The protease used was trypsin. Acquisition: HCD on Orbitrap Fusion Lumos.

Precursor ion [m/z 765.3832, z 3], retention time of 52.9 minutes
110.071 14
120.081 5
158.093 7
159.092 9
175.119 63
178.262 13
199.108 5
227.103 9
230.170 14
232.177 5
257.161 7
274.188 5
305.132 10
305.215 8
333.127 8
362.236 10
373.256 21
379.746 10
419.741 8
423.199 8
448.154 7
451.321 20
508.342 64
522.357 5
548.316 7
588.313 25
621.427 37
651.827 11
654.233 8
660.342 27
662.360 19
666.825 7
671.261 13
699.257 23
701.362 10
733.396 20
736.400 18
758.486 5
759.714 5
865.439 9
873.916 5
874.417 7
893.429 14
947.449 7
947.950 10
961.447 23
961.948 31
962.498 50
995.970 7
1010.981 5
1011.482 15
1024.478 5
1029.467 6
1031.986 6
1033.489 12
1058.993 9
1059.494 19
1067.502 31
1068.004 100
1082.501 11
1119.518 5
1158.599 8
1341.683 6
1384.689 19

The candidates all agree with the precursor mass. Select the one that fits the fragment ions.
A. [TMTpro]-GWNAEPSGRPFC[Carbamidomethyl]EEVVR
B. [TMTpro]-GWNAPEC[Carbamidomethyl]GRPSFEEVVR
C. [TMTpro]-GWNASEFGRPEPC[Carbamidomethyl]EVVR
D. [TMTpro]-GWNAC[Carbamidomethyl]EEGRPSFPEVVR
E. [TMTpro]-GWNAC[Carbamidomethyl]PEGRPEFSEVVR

Which one? E, [TMTpro]-GWNAC[Carbamidomethyl]PEGRPEFSEVVR. Number of matched b and y ions: 10 for A, 15 for B, 10 for C, 12 for D and 18 for E.

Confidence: very high, 99%
Marked peaks:
* 120.081 = imm F
* 158.093 = y_1-NH3+
* 159.092 = imm W
* 175.119 = y_1+
* 257.161 = y_2-NH3+
* 274.188 = y_2+
* 305.215 = intact tag
* 362.236 = b_1+
* 373.256 = y_3+
* 548.316 = b_2+
* 588.313 = y_10++
* 662.360 = b_3+
* 666.825 = b_9++
* 701.362 = y_12++
* 733.396 = b_4+
* 736.400 = y_6+
* 759.714 = p-NH3+++
* 865.439 = y_7+
* 873.916 = y_15++
* 874.417 = y_15++ isotope
* 893.429 = b_5+
* 961.447 = b_14++
* 961.948 = b_14++ isotope
* 962.498 = y_8+
* 1010.981 = b_15++
* 1119.518 = b_7+
* 1158.599 = y_10-NH3+
* 1384.689 = y_12-NH3+